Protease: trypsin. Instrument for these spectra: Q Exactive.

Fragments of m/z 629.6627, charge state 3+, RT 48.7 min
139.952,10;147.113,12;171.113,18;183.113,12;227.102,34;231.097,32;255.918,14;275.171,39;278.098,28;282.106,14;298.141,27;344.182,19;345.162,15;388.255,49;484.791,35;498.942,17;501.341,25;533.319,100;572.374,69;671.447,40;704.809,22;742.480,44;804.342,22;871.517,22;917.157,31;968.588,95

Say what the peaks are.
ion	m/z
y1 +K	147.113
y3 +GA	275.171
y4 +L	388.255
y5 +L	501.341
y6 +A	572.374
y7 +V	671.447
y8 +A	742.480
y9 +E	871.517
y10 +P	968.588
y10^2	484.791
y11^2 +P	533.319
b2 +C(mmts)K	278.098
b7-H2O	804.342
AV internal	171.113
PE internal	227.102
TE internal	231.097
PEA internal	298.141
TEL internal	344.182

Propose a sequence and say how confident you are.
  C(mmts)KTELNSPPEAVALLGAK - 99%

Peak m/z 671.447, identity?
The peak at m/z 671.447 comes from y7, that is, the last 7 residues (VALLGAK), charge 1+.

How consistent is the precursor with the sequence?
With a calculated m/z of 629.6620, the error comes to +1.1 ppm.

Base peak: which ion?
It is y11^2 at m/z 533.319: the last 11 residues (PPEAVALLGAK), charge 2+.

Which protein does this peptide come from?
Uncharacterized protein LOC103519182 (LOC103519182, A0A1S3DIB7), residues 39 to 56 (other genes whose proteins hold it: 3).